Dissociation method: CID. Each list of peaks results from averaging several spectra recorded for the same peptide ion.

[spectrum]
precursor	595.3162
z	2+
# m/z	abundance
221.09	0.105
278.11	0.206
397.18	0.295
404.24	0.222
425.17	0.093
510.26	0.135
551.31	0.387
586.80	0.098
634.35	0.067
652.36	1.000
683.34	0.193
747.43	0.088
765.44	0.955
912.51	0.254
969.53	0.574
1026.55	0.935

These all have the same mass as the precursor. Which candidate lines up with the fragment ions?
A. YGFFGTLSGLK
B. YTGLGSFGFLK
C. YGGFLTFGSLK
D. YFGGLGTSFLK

Best fit: C

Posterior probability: 99%
Fragment matches: y6 at 652.36 | y7 at 765.44 | y10 at 1026.55 | y9 at 969.53 | y5 at 551.31 | a4 at 397.18 | y8 at 912.51 | y4 at 404.24 | b3 at 278.11 | b2 at 221.09 | prec-17(2+) at 586.80 | b4 at 425.17 | y7-18 at 747.43 | y6-18 at 634.35